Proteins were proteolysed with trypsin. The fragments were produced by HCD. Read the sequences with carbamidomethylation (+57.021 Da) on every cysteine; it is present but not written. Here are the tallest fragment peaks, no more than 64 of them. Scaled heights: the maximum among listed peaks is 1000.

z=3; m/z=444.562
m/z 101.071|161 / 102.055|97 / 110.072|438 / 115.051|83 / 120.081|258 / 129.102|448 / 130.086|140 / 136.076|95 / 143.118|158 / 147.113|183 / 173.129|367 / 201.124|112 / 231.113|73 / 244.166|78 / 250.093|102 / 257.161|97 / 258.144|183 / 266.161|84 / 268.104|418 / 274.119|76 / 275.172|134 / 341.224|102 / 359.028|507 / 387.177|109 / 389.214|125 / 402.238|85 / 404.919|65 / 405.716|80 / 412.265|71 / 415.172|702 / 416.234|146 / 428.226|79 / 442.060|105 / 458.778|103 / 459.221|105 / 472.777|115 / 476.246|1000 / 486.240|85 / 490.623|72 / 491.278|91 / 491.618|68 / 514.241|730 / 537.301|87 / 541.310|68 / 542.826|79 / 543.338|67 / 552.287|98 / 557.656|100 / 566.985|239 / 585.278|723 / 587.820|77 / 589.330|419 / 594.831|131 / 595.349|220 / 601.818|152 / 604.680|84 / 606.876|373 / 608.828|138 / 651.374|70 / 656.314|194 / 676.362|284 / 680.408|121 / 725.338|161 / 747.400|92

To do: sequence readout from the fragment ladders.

For the precursor at m/z 444.562 in charge state 3+, the neutral mass is 1330.664 Da.

y series | from C-terminus | start H2O + H+ (19.018):
y1 147.113: +128.095 = K
y2 275.172: +128.059 = Q
y3 389.214: +114.042 = N
y4 476.246: +87.032 = S
y5 589.330: +113.084 = L/I
y6 676.362: +87.032 = S
y7 747.400: +71.038 = A
Delta (MH+ - last y): 584.27 = an unread stretch

b ladder from the N-terminus, baseline proton = 1.007:
b? 268.104: +267.097 = an unread stretch
b? 415.172: +147.068 = F
b? 514.241: +99.069 = V
b? 585.278: +71.037 = A
b? 656.314: +71.036 = A

Sequence with mass gaps: [267.097]FVAASLSNQK. L = Leu or Ile.

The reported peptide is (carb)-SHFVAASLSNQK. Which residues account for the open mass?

267.097 = (carb)-SH (calculated 267.097)
Total: 1330.663 Da calculated, 1330.664 Da from the precursor.

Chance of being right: 0.99
Labelled peaks:
147.113: y1 +K
275.172: y2 +Q
389.214: y3 +N
476.246: y4 +S
589.330: y5 +L
676.362: y6 +S
747.400: y7 +A
268.104: b2 +(carb)-SH
415.172: b3 +F
514.241: b4 +V
585.278: b5 +A
656.314: b6 +A
129.102: y1-18
130.086: y1-17
257.161: y2-18
258.144: y2-17
459.221: y4-17
250.093: b2-18
725.338: b7-18
387.177: a3
173.129: internal SL-28
201.124: internal SL
101.071: Imm-Q
110.072: Imm-H
120.081: Imm-F